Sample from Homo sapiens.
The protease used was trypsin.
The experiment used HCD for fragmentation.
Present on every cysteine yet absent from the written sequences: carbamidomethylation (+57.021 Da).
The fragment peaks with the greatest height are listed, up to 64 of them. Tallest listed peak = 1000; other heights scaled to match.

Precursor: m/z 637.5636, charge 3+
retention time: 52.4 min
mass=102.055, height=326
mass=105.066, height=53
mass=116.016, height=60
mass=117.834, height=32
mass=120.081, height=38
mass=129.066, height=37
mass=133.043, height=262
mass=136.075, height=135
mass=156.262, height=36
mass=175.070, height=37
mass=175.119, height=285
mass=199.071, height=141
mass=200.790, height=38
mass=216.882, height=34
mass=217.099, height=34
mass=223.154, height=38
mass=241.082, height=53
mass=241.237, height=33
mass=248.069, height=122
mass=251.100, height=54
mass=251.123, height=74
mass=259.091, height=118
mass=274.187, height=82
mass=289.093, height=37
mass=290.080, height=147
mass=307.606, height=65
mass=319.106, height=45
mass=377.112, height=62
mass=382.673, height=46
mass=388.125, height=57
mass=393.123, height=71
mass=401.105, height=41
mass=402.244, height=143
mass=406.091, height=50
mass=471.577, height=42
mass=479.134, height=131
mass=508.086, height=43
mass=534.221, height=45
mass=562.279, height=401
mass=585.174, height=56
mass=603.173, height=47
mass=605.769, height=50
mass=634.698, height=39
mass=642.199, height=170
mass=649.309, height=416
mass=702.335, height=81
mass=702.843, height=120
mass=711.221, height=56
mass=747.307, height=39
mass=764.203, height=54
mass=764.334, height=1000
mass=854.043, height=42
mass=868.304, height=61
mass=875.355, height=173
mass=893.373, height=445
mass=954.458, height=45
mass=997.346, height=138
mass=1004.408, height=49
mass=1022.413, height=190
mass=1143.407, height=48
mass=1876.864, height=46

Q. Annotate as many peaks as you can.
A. Imm-E at 102.055, Imm-C(cam) at 133.043, Imm-Y at 136.075, y1 at 175.119, internal-EE-H2O at 241.082, internal-SC at 248.069, internal-YS at 251.100, internal-EE at 259.091, y2 at 274.187, internal-CE at 290.080, b3 at 319.106, internal-SCE at 377.112, y6(2+) at 382.673, y3 at 402.244, b4 at 479.134, y4 at 562.279, b5 at 642.199, y5 at 649.309, b6-H2O at 711.221, y6-NH3 at 747.307, y6 at 764.334, y13-NH3(2+) at 868.304, y7-H2O at 875.355, y7 at 893.373, y8-H2O at 1004.408, y8 at 1022.413

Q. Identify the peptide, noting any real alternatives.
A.
  TGCCYSCEEDSCQVR (prob. 99%)

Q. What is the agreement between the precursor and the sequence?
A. The m/z should be 637.5639 in theory, so the error is -0.5 ppm.